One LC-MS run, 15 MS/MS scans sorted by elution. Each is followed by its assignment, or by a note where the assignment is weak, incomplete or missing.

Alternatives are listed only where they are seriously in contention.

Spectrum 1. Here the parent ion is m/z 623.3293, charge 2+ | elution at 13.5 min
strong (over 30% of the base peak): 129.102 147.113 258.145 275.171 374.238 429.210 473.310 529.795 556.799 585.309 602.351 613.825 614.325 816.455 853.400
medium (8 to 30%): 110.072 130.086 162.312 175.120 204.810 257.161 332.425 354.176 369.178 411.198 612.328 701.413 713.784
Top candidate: EGK[+114.0429]DVEVVQK at M+1 - high, 99%
Modifications: a diglycine remnant of ubiquitin on K3 | Calculated mass: 1243.6408 Da | Share of listed intensity explained: 73% | Stretches of unproven order: E1-G2
Explained peaks: 147.113 -> y1, 275.171 -> y2, 374.238 -> y3, 473.310 -> y4, 602.351 -> y5, 701.413 -> y6, 816.455 -> y7, 529.795 -> y8 2+, 429.210 -> b3, 129.102 -> y1-H2O, 130.086 -> y1-NH3, 257.161 -> y2-H2O, 258.145 -> y2-NH3, 411.198 -> b3-H2O, 853.400 -> b7-H2O, 613.825 -> precursor-H2O 2+, 614.325 -> precursor-NH3 2+

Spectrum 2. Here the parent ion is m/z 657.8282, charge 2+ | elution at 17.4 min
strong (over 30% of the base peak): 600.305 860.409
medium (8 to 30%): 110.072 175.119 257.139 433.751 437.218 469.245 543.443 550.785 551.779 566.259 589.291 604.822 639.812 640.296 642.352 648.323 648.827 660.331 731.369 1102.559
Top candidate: NPK[+114.0429]EAAEAVDR at M+1 - high, 99%
Modifications: a diglycine remnant of ubiquitin on K3 | Calculated mass: 1312.6371 Da | Share of listed intensity explained: 71% | Stretches of unproven order: E7-D10
Explained peaks: 175.119 -> y1, 589.291 -> y5, 660.331 -> y6, 731.369 -> y7, 860.409 -> y8, 1102.559 -> y9, 551.779 -> y9 2+, 600.305 -> y10 2+, 437.218 -> b3-NH3, 566.259 -> b4-NH3, 648.323 -> precursor-H2O 2+, 648.827 -> precursor-H2O 2+ isotope

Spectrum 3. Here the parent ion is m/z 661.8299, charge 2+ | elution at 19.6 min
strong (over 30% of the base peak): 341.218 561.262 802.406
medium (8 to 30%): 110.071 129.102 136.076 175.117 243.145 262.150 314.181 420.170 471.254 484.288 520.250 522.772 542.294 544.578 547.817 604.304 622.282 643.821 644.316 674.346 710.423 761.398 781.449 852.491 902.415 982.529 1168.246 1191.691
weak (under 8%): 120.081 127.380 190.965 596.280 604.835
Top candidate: YNK[+114.0429]GAIPSDSR at M+1 - high, 99%
Modifications: a diglycine remnant of ubiquitin on K3 | Calculated mass: 1320.6422 Da | Share of listed intensity explained: 45% | Taxon: Arabidopsis thaliana | Stretches of unproven order: Y1-N2, G4-A5, P7-D9
Explained peaks: 175.117 -> y1, 262.150 -> y2, 561.262 -> y5, 674.346 -> y6, 802.406 -> y8, 522.772 -> y9 2+, 520.250 -> b3, 761.398 -> b6, 484.288 -> K[+114.0429]GAI internal, 136.076 -> immonium Y

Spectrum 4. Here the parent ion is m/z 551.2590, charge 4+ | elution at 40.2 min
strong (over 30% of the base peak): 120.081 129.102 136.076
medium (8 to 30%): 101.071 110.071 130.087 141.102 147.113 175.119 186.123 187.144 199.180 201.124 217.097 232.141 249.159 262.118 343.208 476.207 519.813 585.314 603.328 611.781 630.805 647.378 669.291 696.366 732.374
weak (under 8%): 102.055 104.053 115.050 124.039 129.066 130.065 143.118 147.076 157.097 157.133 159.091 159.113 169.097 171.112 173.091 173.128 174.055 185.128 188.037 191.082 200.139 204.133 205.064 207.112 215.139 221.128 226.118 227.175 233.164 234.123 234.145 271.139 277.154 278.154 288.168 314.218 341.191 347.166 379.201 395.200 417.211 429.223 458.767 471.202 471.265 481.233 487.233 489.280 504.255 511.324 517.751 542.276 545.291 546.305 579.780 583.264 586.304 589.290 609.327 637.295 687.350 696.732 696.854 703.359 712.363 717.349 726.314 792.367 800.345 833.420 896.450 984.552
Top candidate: FNK[+114.0429]VFNN[+0.9840]GMSNHSTITM[+15.9949]K at M+1 - fairly high, 90%
Modifications: a diglycine remnant of ubiquitin on K3, deamidation on N7 and oxidation on M17 | Calculated mass: 2200.0041 Da | Share of listed intensity explained: 41% | Stretches of unproven order: F1-N2, S10-N11, T14-I15, T16-M17
Explained peaks: 147.113 -> y1, 395.200 -> y3, 609.327 -> y5, 696.366 -> y6, 833.420 -> y7, 417.211 -> y7 2+, 517.751 -> y9 2+, 583.264 -> y10 2+, 611.781 -> y11 2+, 669.291 -> y12 2+, 726.314 -> y13 2+, 262.118 -> b2, 504.255 -> b3, 603.328 -> b4, 129.102 -> y1-H2O, 130.087 -> y1-NH3, 579.780 -> y11-CH4SO 2+, 637.295 -> y12-CH4SO 2+, 487.233 -> b3-NH3, 585.314 -> b4-H2O, 586.304 -> b4-NH3, 732.374 -> b5-H2O, 481.233 -> b7-H2O 2+, 234.123 -> a2, 489.280 -> K[+114.0429]VF internal, 104.053 -> immonium M, 110.071 -> immonium H, 120.081 -> immonium F

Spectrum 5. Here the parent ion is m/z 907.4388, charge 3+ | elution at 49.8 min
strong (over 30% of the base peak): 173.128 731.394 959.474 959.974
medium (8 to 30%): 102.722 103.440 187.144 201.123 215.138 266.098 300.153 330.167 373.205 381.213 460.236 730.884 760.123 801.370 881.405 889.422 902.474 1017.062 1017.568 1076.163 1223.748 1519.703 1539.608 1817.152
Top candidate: SIEEENVPTTVDSGAADTTVK[+114.0429]SPEK at M+2 - fairly high, 90%
Modifications: a diglycine remnant of ubiquitin on K21 | Calculated mass: 2717.2879 Da | Share of listed intensity explained: 55% | Stretches of unproven order: S1-I2, E4-V7, P8-V11, D12-K21, P23-K25
Explained peaks: 373.205 -> y3, 460.236 -> y4, 1519.703 -> y14, 959.474 -> y18 2+, 201.123 -> b2, 330.167 -> b3, 801.370 -> b7, 881.405 -> b8-NH3, 173.128 -> a2, 300.153 -> PTT internal, 959.974 -> y18 2+ isotope

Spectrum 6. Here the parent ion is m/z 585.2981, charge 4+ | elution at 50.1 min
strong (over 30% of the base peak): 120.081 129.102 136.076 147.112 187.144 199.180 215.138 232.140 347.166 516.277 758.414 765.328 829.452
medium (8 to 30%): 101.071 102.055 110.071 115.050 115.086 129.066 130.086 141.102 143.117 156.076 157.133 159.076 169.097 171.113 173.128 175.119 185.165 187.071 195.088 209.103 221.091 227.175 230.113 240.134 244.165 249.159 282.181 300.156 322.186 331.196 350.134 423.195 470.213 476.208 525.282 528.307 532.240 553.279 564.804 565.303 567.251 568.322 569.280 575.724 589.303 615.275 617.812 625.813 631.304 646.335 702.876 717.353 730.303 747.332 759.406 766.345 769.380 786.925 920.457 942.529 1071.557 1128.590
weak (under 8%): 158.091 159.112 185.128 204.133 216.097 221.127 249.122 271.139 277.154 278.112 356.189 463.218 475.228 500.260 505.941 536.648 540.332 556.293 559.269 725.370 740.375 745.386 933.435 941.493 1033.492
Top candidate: EKYETNPALYGELAK[+114.0429]GQSPK at M+1 - high, 99%
Modifications: a diglycine remnant of ubiquitin on K15 | Calculated mass: 2336.1648 Da | Share of listed intensity explained: 37% | Stretches of unproven order: E1-N6, P7-A8, G11-E12, G16-Q17
Explained peaks: 147.112 -> y1, 244.165 -> y2, 331.196 -> y3, 516.277 -> y5, 758.414 -> y6, 829.452 -> y7, 277.154 -> y7 3+, 942.529 -> y8, 1128.590 -> y10, 564.804 -> y10 2+, 646.335 -> y11 2+, 702.876 -> y12 2+, 786.925 -> y14 2+, 765.328 -> b6, 933.435 -> b8, 129.102 -> y1-H2O, 130.086 -> y1-NH3, 221.127 -> y4-H2O 2+, 556.293 -> y10-NH3 2+, 240.134 -> b2-H2O, 532.240 -> b4-H2O, 747.332 -> b6-H2O, 102.055 -> a1, 282.181 -> PAL internal, 300.156 -> GEL internal, 350.134 -> YGE internal, 463.218 -> LYGE internal, 631.304 -> PALYGE internal, 101.071 -> immonium Q, 136.076 -> immonium Y, 565.303 -> y10 2+ isotope

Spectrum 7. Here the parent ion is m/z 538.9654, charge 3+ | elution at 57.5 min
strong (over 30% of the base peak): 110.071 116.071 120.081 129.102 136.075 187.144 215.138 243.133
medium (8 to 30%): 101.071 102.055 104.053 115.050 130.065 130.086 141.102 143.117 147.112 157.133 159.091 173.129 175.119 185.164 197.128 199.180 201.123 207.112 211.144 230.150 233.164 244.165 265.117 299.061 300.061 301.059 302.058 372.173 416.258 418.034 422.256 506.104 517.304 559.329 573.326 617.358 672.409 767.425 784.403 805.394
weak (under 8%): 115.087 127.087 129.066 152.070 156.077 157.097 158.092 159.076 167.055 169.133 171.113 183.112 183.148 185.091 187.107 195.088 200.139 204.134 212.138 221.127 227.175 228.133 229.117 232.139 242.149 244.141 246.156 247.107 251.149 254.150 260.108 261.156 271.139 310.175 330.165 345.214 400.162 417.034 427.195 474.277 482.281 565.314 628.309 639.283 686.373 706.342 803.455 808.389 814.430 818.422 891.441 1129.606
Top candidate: LEELSK[+114.0429]NIDLTKP at M+1 - medium, 80%
Explained peaks: 116.071 -> y1, 244.165 -> y2, 345.214 -> y3, 573.326 -> y5, 1129.606 -> y9, 565.314 -> y9 2+, 686.373 -> y11 2+, 243.133 -> b2, 372.173 -> b3, 814.430 -> b6, 215.138 -> a2, 102.055 -> immonium E

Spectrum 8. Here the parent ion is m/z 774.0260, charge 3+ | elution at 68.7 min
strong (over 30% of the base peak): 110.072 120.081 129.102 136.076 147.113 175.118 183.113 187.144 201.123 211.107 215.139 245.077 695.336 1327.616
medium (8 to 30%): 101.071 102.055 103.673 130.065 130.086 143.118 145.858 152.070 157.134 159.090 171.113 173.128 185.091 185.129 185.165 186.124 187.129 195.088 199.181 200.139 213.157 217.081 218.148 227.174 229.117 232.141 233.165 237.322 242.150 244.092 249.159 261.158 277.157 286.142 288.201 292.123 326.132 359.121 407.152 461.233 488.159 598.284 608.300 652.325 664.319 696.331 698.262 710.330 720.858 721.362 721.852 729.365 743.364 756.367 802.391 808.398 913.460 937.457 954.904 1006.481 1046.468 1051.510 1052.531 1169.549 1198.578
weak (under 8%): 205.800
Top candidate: EVDENEYIEFSK[+114.0429]NFNEAK at M+1 - fairly high, 90%
Modifications: a diglycine remnant of ubiquitin on K12 | Calculated mass: 2318.0339 Da | Share of listed intensity explained: 43% | Stretches of unproven order: E1-V2, D3-E6, S11-N13, N15-E16
Explained peaks: 147.113 -> y1, 218.148 -> y2, 461.233 -> y4, 608.300 -> y5, 1051.510 -> y8, 1198.578 -> y9, 1327.616 -> y10, 664.319 -> y10 2+, 720.858 -> y11 2+, 802.391 -> y12 2+, 229.117 -> b2, 129.102 -> y1-H2O, 130.086 -> y1-NH3, 200.139 -> y2-H2O, 211.107 -> b2-H2O, 326.132 -> b3-H2O, 698.262 -> b6-H2O, 102.055 -> a1, 201.123 -> a2, 407.152 -> NEY internal, 488.159 -> DENE internal, 120.081 -> immonium F, 136.076 -> immonium Y, 721.362 -> y11 2+ isotope

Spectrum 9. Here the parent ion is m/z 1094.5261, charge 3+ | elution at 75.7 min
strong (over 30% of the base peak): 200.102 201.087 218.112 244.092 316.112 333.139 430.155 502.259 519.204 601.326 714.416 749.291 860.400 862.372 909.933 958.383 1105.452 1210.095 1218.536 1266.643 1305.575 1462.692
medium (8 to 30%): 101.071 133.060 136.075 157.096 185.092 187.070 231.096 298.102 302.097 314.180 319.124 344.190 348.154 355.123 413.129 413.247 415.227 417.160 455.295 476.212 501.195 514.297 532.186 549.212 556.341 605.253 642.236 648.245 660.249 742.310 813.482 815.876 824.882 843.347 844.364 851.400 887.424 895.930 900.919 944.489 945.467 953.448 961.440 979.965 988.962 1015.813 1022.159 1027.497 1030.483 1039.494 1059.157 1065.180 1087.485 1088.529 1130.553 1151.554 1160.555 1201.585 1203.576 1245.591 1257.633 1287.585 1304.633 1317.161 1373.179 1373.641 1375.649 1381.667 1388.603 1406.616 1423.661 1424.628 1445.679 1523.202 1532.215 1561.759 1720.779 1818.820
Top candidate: SPYEEHTDFLSTK[+114.0429]AVSATK[+114.0429]VITEGEDQA - medium, 75%
Explained peaks: 218.112 -> y2, 333.139 -> y3, 519.204 -> y5, 648.245 -> y6, 749.291 -> y7, 862.372 -> y8, 961.440 -> y9, 1203.576 -> y10, 1304.633 -> y11, 1375.649 -> y12, 1462.692 -> y13, 1561.759 -> y14, 185.092 -> b2, 348.154 -> b3, 1720.779 -> b14, 200.102 -> y2-H2O, 201.087 -> y2-NH3, 316.112 -> y3-NH3, 501.195 -> y5-H2O, 844.364 -> y8-H2O, 1287.585 -> y11-NH3, 1445.679 -> y13-NH3, 1201.585 -> b20-H2O 2+, 1373.179 -> b23-H2O 2+, 1373.641 -> b23-NH3 2+, 157.096 -> a2, 302.097 -> GED internal, 413.247 -> K[+114.0429]AV internal, 415.227 -> TK[+114.0429]A internal, 417.160 -> TEGE internal, 430.155 -> GEDQ internal, 455.295 -> K[+114.0429]VI internal, 502.259 -> STK[+114.0429]A internal, 514.297 -> TK[+114.0429]AV internal, 556.341 -> TK[+114.0429]VI internal, 101.071 -> immonium Q, 136.075 -> immonium Y

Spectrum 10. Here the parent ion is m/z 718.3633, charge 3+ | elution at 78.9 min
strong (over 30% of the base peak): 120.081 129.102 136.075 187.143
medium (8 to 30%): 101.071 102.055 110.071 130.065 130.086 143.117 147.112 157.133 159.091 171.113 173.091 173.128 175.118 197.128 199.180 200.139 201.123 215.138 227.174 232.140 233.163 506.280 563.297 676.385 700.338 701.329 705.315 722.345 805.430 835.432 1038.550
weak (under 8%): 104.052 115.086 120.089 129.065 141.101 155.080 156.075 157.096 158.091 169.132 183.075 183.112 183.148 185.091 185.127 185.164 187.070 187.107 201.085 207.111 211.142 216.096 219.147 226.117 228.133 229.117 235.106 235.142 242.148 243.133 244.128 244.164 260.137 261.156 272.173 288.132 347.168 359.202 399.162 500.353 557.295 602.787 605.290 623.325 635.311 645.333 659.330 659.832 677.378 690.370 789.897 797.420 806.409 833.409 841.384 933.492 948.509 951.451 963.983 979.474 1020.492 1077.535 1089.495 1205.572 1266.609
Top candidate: RPAK[+114.0429]FTMEELISEFPSR at M+1 - fairly high, 85%
Modifications: a diglycine remnant of ubiquitin on K4 | Calculated mass: 2151.0783 Da | Share of listed intensity explained: 24% | Stretches of unproven order: R1-E9, E13-F14, P15-S16
Explained peaks: 175.118 -> y1, 359.202 -> y3, 635.311 -> y5, 722.345 -> y6, 835.432 -> y7, 948.509 -> y8, 602.787 -> b9 2+, 659.330 -> b10 2+, 158.091 -> y1-NH3, 705.315 -> y6-NH3, 102.055 -> immonium E, 104.052 -> immonium M, 120.081 -> immonium F, 659.832 -> b10 2+ isotope

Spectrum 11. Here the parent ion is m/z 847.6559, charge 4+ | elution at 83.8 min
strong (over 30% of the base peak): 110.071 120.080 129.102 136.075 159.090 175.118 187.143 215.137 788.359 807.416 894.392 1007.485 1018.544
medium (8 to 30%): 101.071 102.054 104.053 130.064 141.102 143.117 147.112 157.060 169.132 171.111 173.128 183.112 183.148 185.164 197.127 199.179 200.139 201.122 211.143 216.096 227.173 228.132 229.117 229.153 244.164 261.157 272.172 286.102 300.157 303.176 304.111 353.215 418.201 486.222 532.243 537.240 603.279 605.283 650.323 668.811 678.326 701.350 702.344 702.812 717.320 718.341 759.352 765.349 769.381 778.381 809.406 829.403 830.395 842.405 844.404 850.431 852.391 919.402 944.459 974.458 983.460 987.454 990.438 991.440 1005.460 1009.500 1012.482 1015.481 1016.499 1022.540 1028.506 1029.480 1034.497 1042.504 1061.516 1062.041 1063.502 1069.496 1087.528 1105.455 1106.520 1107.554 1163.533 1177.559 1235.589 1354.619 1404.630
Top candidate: LSDLTALHASSEEVTEWIGK[+114.0429]DAMANANDAGR at M+1 - high, 99%
Modifications: a diglycine remnant of ubiquitin on K20 | Calculated mass: 3385.5845 Da | Share of listed intensity explained: 30% | Stretches of unproven order: L1-S2, D3-E16, G19-K20, A29-G30
Explained peaks: 175.118 -> y1, 303.176 -> y3, 418.201 -> y4, 532.243 -> y5, 603.279 -> y6, 717.320 -> y7, 788.359 -> y8, 919.402 -> y9, 990.438 -> y10, 1105.455 -> y11, 1404.630 -> y13, 702.812 -> y13 2+, 759.352 -> y14 2+, 852.391 -> y15 2+, 201.122 -> b2, 842.405 -> b16 2+, 183.112 -> b2-H2O, 668.811 -> b13-H2O 2+, 173.128 -> a2, 286.102 -> SSE-H2O internal, 304.111 -> SSE internal, 102.054 -> immonium E, 104.053 -> immonium M, 110.071 -> immonium H, 159.090 -> immonium W, 991.440 -> y10 isotope

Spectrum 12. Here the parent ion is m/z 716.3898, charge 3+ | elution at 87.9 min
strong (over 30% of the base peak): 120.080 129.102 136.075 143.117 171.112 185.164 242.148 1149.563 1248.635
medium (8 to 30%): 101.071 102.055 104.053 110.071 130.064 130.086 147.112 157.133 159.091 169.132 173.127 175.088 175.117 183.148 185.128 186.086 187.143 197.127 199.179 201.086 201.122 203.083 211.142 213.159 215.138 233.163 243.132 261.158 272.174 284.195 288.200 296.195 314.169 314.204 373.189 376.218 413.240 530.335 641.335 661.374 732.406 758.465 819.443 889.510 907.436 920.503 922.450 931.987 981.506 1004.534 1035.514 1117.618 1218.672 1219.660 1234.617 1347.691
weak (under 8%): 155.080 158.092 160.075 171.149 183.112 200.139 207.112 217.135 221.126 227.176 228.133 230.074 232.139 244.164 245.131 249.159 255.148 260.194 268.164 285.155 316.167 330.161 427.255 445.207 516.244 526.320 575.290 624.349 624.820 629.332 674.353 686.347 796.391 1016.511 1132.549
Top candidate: GIAMLEALVVNDTSAMK[+114.0429]LR at M+1 - fairly high, 90%
Modifications: a diglycine remnant of ubiquitin on K17 | Calculated mass: 2145.1286 Da | Share of listed intensity explained: 35% | Taxon: Arabidopsis thaliana | Stretches of unproven order: G1-I2, L5-A7
Explained peaks: 175.117 -> y1, 288.200 -> y2, 530.335 -> y3, 661.374 -> y4, 732.406 -> y5, 819.443 -> y6, 920.503 -> y7, 1035.514 -> y8, 1149.563 -> y9, 575.290 -> y9 2+, 1248.635 -> y10, 624.820 -> y10 2+, 1347.691 -> y11, 674.353 -> y11 2+, 171.112 -> b2, 242.148 -> b3, 373.189 -> b4, 686.347 -> b7, 158.092 -> y1-NH3, 1132.549 -> y9-NH3, 143.117 -> a2, 284.195 -> ALV internal, 314.169 -> LEA internal, 316.167 -> IAM internal, 427.255 -> LEAL internal, 445.207 -> AMLE internal, 102.055 -> immonium E, 104.053 -> immonium M

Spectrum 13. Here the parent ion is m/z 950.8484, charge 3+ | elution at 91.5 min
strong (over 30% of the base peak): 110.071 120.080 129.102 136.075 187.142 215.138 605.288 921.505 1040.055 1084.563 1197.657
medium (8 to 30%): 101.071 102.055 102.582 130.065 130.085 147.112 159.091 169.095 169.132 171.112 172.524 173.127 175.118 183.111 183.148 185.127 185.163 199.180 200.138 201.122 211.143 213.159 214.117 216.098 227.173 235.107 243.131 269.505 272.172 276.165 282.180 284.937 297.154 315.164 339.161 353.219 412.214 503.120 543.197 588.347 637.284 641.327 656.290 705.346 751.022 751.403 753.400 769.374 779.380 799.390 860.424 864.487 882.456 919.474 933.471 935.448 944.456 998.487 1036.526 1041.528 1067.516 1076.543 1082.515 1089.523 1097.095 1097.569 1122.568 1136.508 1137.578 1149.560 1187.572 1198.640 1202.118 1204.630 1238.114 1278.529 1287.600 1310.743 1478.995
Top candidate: VNTLTELPSNEDLLILYGLYK[+114.0429]QAK at M+1 - fairly high, 90%
Modifications: a diglycine remnant of ubiquitin on K21 | Calculated mass: 2848.5222 Da | Share of listed intensity explained: 34% | Taxon: Arabidopsis thaliana | Stretches of unproven order: V1-N2, L4-L7, P8-L14, K21-A23
Explained peaks: 147.112 -> y1, 588.347 -> y4, 751.403 -> y5, 864.487 -> y6, 921.505 -> y7, 1084.563 -> y8, 1197.657 -> y9, 1310.743 -> y10, 1040.055 -> y17 2+, 214.117 -> b2, 315.164 -> b3, 129.102 -> y1-H2O, 130.085 -> y1-NH3, 200.138 -> y2-H2O, 201.122 -> y2-NH3, 297.154 -> b3-H2O, 753.400 -> b7-H2O, 412.214 -> LPSN internal, 543.197 -> PSNED internal, 101.071 -> immonium Q, 102.055 -> immonium E, 136.075 -> immonium Y

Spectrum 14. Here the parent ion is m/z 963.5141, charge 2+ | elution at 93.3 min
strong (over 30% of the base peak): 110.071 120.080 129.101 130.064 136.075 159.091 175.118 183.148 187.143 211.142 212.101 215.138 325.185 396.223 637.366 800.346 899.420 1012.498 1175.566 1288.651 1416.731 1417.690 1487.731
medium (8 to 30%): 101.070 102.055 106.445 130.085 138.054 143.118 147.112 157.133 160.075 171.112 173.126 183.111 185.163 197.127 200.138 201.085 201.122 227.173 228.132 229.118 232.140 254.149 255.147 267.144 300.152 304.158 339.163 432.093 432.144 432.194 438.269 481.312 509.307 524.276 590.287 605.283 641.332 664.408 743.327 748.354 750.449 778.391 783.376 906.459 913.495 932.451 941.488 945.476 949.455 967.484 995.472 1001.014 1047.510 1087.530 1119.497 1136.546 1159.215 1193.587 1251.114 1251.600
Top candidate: IPNLAQIYLVGFYEER at M+1 - high, 99%
Modifications: none | Calculated mass: 1924.0094 Da | Share of listed intensity explained: 54% | Stretches of unproven order: F12-E14
Explained peaks: 175.118 -> y1, 304.158 -> y2, 743.327 -> y5, 800.346 -> y6, 899.420 -> y7, 1012.498 -> y8, 1175.566 -> y9, 1288.651 -> y10, 1416.731 -> y11, 1487.731 -> y12, 906.459 -> y15 2+, 211.142 -> b2, 325.185 -> b3, 438.269 -> b4, 509.307 -> b5, 637.366 -> b6, 750.449 -> b7, 913.495 -> b8, 995.472 -> y8-NH3, 183.148 -> a2, 481.312 -> a5, 200.138 -> NL-CO internal, 212.101 -> PN internal, 228.132 -> NL internal, 396.223 -> PNLA internal, 524.276 -> PNLAQ internal, 101.070 -> immonium Q, 102.055 -> immonium E, 120.080 -> immonium F, 136.075 -> immonium Y

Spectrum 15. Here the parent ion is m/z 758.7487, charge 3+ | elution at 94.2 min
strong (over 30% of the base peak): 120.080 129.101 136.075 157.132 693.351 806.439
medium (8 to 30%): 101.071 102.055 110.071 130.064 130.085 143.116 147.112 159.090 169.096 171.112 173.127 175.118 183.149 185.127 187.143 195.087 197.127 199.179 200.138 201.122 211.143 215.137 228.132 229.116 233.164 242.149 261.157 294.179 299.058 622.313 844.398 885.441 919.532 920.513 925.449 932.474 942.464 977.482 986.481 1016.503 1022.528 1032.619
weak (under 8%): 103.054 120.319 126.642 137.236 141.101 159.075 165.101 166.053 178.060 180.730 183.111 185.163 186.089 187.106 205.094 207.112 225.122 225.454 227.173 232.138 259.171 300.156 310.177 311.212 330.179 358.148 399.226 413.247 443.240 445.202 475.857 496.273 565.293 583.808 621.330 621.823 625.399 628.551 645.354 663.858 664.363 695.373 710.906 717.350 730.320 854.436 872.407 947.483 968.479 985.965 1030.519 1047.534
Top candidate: APNNFGEIVGK[+114.0429]LILAGGVDFK at M+1 - high, 99%
Modifications: a diglycine remnant of ubiquitin on K11 | Calculated mass: 2272.2216 Da | Share of listed intensity explained: 34% | Stretches of unproven order: A1-P2, N4-E7, I8-V9, G10-K11, G17-D19
Explained peaks: 147.112 -> y1, 294.179 -> y2, 565.293 -> y5, 622.313 -> y6, 693.351 -> y7, 806.439 -> y8, 919.532 -> y9, 1032.619 -> y10, 664.363 -> y18 3+, 169.096 -> b2, 730.320 -> b7, 942.464 -> b9, 129.101 -> y1-H2O, 130.085 -> y1-NH3, 925.449 -> b9-NH3, 141.101 -> a2, 242.149 -> LAG internal, 300.156 -> GEI internal, 413.247 -> GK[+114.0429]L internal, 102.055 -> immonium E, 120.080 -> immonium F

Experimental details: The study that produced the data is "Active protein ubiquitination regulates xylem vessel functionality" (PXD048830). Organism of origin: Arabidopsis thaliana. Urea lysis, filter-aided trypsin digestion, K-ε-GG immunoaffinity enrichment of ubiquitinated peptides, label-free; EASY-nLC 1200 C18 115 min gradient, Q Exactive Plus, data-dependent TOP15. Sample conditions: material: seedling; treatment: dexamethasone (DEX); dose: 10 uM; time: 6 h; medium: Murashige and Skoog medium; extract: ubiquitin remnant (K-ε-GG) peptide immunoprecipitation. Protease: trypsin. Spectra were recorded on Q Exactive Plus using HCD fragmentation.